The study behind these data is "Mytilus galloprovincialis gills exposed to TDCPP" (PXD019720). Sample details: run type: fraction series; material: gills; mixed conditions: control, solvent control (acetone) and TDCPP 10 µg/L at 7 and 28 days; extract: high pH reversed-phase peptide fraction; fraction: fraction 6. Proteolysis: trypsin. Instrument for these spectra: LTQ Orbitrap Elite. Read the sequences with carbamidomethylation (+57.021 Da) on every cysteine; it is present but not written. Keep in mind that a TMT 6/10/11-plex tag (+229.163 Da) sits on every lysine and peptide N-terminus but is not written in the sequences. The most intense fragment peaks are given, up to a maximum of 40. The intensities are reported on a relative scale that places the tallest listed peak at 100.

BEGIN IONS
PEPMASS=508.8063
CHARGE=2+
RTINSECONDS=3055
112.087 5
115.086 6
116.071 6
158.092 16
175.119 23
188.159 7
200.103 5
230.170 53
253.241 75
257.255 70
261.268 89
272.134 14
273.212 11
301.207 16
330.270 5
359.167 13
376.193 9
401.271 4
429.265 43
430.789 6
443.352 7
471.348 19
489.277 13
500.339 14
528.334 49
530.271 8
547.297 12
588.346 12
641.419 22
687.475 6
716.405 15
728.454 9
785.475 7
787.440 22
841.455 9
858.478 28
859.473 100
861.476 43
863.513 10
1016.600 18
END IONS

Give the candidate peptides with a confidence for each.
AQVLSGGR
Assignment confidence: 0.99

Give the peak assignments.
112.09 (R-NH3 immonium); 158.09 (y1-NH3); 175.12 (y1); 230.17 (cleaved tag); 272.13 (y3-NH3); 273.21 (a1); 301.21 (b1); 359.17 (y4-NH3); 376.19 (y4); 401.27 (a2); 429.27 (b2); 489.28 (y5); 500.34 (a3); 528.33 (b3); 588.35 (y6); 641.42 (b4); 716.41 (y7); 728.45 (b5); 785.48 (b6); 1016.60 (p)

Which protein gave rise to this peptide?
Succinate--CoA ligase [ADP-forming] subunit beta, mitochondrial (MGAL_10B061959, A0A8B6DSZ3), residues 108 to 115.

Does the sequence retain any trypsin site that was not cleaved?
Missed cleavages: none.

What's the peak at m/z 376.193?
m/z 376.193 is labelled y4, which refers to the last 4 residues (SGGR), charge 1+.